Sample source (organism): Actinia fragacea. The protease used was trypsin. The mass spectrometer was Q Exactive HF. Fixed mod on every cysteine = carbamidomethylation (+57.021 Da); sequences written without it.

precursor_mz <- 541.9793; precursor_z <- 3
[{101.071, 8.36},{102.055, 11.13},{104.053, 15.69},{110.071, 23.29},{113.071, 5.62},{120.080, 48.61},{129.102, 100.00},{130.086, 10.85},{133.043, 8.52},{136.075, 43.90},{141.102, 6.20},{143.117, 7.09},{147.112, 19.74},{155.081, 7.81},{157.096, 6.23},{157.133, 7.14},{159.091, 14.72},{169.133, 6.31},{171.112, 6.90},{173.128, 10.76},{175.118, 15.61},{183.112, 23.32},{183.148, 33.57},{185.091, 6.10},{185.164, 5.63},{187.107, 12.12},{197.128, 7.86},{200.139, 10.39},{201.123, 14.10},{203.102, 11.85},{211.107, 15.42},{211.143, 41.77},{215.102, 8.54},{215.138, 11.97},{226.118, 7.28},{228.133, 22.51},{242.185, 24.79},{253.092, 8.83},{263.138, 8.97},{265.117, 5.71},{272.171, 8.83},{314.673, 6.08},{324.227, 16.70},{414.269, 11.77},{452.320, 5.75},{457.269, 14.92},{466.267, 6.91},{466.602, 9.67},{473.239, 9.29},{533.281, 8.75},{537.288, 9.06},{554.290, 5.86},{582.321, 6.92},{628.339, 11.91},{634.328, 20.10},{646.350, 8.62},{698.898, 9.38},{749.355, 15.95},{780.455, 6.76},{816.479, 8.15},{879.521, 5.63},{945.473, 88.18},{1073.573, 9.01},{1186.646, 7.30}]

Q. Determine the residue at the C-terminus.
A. It is arginine (R).

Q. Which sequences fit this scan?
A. LNPILKPVDTFNPR (0.99)

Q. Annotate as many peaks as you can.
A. Imm-F = 120.08; y1 = 175.12; a2 = 200.14; b2-NH3 = 211.11; b2 = 228.13; y2 = 272.17; int(PIL) = 324.23; int(PILK) = 452.32; y12(3+) = 466.27; y12(3+) iso1 = 466.60; y8(2+) = 473.24; y4 = 533.28; y9(2+) = 537.29; y5 = 634.33; y12(2+) = 698.90; y6 = 749.36; y8 = 945.47; y9 = 1073.57; y10 = 1186.65